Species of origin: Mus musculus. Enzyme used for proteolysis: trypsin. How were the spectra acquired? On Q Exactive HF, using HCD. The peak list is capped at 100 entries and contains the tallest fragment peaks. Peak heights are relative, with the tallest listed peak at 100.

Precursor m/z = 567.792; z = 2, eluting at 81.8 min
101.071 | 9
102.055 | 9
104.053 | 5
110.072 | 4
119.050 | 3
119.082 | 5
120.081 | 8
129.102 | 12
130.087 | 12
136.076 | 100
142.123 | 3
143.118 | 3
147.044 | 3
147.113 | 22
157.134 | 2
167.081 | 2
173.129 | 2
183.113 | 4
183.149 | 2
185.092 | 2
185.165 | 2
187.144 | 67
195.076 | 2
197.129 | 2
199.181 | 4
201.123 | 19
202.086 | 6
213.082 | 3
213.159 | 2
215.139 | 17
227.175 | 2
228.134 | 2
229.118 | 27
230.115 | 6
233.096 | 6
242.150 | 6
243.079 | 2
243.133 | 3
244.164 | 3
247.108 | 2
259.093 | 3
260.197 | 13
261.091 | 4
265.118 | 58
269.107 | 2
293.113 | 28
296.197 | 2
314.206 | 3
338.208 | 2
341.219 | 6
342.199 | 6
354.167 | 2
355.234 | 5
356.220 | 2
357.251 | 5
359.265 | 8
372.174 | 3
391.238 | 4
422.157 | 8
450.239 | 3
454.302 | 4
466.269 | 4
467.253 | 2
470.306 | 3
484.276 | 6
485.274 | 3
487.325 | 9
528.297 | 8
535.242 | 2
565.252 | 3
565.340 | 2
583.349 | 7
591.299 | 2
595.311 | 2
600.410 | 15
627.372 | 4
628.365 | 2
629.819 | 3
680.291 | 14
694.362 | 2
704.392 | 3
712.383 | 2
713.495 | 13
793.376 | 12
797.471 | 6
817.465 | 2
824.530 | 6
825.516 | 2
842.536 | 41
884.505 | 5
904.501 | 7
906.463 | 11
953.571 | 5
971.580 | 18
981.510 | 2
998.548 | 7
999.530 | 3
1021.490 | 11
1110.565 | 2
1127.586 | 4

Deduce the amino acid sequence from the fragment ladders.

Since the precursor at m/z 567.792 has charge 2+, its neutral mass is 1133.569 Da.

In the y series, reading runs from the C-terminus and begins at water plus a proton (19.018):
y1 147.113: +128.095 = K
y2 260.197: +113.084 = L/I
y4 450.239: +190.042 = a gap that could be C + S
y6 680.291: +230.052 = tentatively D + D
y7 793.376: +113.085 = L/I
y8 906.463: +113.087 = L/I
y9 1021.490: +115.027 = D
Remainder from the last y ion to MH+: 113.09 = L/I

b series, read from the N-terminus, starting from a proton (1.007):
b2 229.118: +228.111 = a gap that could be D + L/I, or E + V, or M + P
b3 342.199: +113.081 = L/I

What the steps support is LDLL{230.052}{190.042}LK; they leave the rest open. Read L as L or I.

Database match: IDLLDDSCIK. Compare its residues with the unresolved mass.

DD accounts for the 230.052 gap (calc. 230.054).
SC accounts for the 190.042 gap (calc. 190.041).
Calculated mass 1133.564 Da; observed 1133.569 Da.

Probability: 0.99
Fragment annotation: {"147.113": "y1", "260.197": "y2", "450.239": "y4", "680.291": "y6", "793.376": "y7", "906.463": "y8", "1021.490": "y9", "229.118": "b2", "342.199": "b3", "129.102": "y1-H2O", "130.087": "y1-NH3", "201.123": "a2", "314.206": "a3"}
Probably co-isolated: TIVEMENSGLVHMLK (3+, m/z 567.63): b2 215.139, y3 391.238, y4 528.297, y7 797.471, y8 884.505, y9 998.548, y10 1127.586